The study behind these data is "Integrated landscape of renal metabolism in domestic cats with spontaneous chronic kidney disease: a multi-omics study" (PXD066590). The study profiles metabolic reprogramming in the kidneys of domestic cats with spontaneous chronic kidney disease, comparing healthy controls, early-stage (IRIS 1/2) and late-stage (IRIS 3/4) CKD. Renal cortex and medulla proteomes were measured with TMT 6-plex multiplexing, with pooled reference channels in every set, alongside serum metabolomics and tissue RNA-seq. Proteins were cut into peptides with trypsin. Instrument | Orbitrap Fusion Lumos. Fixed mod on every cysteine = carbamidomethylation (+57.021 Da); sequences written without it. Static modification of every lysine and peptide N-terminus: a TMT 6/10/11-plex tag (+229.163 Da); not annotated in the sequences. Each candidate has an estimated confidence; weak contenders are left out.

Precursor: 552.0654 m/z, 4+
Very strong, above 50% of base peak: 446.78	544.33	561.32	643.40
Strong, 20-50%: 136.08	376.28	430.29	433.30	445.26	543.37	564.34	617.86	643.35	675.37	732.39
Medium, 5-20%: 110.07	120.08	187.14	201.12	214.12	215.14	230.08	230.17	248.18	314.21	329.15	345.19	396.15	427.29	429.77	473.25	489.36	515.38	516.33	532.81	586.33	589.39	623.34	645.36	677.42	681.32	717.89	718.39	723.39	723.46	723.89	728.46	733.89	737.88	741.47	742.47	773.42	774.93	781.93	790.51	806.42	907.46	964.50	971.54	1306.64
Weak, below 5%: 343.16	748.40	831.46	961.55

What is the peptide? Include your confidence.
GASVVVNDLGGDFRGVGK
Match confidence: 0.99
Alternatives: -

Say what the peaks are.
376.28 [y1 +K], 433.30 [y2 +G], 589.39 [y4 +GV], 446.78 [y6 2+ +FR], 532.81 [y8 2+ +GD], 561.32 [y9 2+ +G], 617.86 [y10 2+ +L], 675.37 [y11 2+ +D], 732.39 [y12 2+ +N], 781.93 [y13 2+ +V], 831.46 [y14 2+ +V], 445.26 [b3 +GAS], 544.33 [b4 +V], 643.40 [b5 +V], 742.47 [b6 +V], 971.54 [b8 +ND], 728.46 [y5-NH3], 723.39 [y12-H2O 2+], 723.89 [y12-NH3 2+], 773.42 [y13-NH3 2+], 516.33 [a4], 214.12 [int(VN)], 230.08 [int(ND)], 329.15 [int(VND)], 343.16 [int(NDL)], 120.08 [immonium F], 230.17 [intact tag]

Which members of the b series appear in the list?
b3, b4, b5, b6 and b8.

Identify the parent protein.
Ketoreductase domain-containing protein (HSD17B4, A0ABI7YHU8), residues 33 to 50.

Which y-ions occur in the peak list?
y1, y2, y4, y6, y8, y9, y10, y11, y12, y13 and y14.

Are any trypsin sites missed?
1, located after R14.